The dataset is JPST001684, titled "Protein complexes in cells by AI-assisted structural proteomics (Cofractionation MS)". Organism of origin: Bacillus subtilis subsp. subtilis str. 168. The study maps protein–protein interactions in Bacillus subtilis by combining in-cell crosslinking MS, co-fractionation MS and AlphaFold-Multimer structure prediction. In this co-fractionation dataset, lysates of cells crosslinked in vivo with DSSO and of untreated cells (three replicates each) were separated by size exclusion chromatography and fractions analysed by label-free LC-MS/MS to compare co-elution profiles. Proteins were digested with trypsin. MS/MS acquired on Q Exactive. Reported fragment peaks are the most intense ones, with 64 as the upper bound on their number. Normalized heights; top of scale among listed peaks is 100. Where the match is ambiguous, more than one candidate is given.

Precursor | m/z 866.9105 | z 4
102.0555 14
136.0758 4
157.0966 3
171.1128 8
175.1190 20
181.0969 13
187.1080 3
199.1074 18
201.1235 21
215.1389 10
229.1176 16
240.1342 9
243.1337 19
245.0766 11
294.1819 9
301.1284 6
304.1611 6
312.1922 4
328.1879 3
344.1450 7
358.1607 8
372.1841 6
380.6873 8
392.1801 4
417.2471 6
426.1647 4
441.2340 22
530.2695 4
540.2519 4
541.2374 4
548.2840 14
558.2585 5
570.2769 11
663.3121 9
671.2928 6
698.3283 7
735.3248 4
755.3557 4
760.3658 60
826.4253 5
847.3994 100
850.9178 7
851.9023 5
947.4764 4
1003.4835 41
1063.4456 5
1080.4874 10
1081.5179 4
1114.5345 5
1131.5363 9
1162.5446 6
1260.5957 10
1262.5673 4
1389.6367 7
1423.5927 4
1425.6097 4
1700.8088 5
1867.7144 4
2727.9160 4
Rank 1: ASVNWMYDLVEDLEVPTLEEQGVSPDMIER
Estimated confidence: secure, 99%
PTMs: none
Bonds covered: 16 of 29
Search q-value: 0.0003
Protein: Choline dehydrogenase (gbsB, P71017)
Protein positions: 335-364
Protein's organism: Bacillus subtilis
Precursor neutral mass: 3463.613 Da
Matched peaks: 102.0555 (Imm-E); 136.0758 (Imm-Y); 157.0966 (int. GV); 171.1128 (int. PT-CO); 175.1190 (y1); 181.0969 (int. PT-H2O); 187.1080 (int. SV); 199.1074 (int. PT); 201.1235 (int. DL-CO); 215.1389 (int. TL); 229.1176 (int. DL); 240.1342 (b3-H2O); 243.1337 (int. LE); 245.0766 (int. ED); 294.1819 (int. PTL-H2O); 301.1284 (int. NW); 304.1611 (y2); 312.1922 (int. PTL); 328.1879 (int. DLV); 344.1450 (int. VED); 358.1607 (int. EDL); 372.1841 (b4); 380.6873 (y6^2+); 392.1801 (int. YDL); 417.2471 (y3); 441.2340 (int. PTLE); 530.2695 (y4-H2O); 540.2519 (b5-H2O); 541.2374 (b5-NH3); 548.2840 (y4); 558.2585 (b5); 570.2769 (int. PTLEE); 663.3121 (y5); 671.2928 (b6-H2O); 760.3658 (y6); 847.3994 (y7); 850.9178 (y15^2+); 1003.4835 (y9); 1063.4456 (b9-NH3); 1080.4874 (b9); 1114.5345 (y10-NH3); 1131.5363 (y10); 1162.5446 (b10-NH3); 1260.5957 (y11); 1389.6367 (y12); 1423.5927 (b12); 1700.8088 (y15)